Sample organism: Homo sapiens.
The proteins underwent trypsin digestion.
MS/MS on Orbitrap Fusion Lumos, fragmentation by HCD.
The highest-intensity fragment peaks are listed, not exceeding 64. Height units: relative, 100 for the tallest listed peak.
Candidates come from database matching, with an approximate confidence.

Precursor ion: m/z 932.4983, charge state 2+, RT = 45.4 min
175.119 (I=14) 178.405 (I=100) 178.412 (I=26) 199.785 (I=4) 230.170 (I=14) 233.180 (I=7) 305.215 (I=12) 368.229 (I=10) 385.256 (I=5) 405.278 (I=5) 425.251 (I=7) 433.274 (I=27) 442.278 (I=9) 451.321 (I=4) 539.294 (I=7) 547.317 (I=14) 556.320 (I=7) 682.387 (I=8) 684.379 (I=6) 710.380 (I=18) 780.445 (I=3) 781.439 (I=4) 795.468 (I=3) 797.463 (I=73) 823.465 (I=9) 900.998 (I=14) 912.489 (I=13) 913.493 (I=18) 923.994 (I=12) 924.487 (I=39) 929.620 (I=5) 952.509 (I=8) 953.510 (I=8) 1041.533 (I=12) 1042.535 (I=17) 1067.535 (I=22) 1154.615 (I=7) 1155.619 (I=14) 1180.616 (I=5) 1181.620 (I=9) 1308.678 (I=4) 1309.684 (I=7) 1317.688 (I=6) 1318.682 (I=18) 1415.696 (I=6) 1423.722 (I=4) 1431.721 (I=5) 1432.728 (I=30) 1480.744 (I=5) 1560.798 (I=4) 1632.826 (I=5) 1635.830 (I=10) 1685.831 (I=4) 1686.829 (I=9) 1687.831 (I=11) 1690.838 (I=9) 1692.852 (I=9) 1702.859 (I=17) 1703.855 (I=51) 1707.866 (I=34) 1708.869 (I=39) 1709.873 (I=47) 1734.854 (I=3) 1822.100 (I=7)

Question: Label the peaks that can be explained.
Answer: 175.12: y1 +R, 385.26: y3 +PI, 442.28: y4 +G, 556.32: y5 +N, 684.38: y6 +Q, 797.46: y7 +L, 912.49: y8 +D, 1041.53: y9 +E, 1154.62: y10 +I, 1317.69: y11 +Y, 1431.72: y12 +N, 433.27: b1 +[TMTpro]-Q, 547.32: b2 +N, 710.38: b3 +Y, 823.47: b4 +I, 952.51: b5 +E, 1067.54: b6 +D, 1180.62: b7 +L, 1308.68: b8 +Q, 368.23: y3-17, 425.25: y4-17, 539.29: y5-17, 405.28: a1, 682.39: a3, 795.47: a4, 923.99: parent-17^2, 305.22: tag ion, 953.51: b5 M+1

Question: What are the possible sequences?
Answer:
1. [TMTpro]-QNYIEDLQNGPIR 99%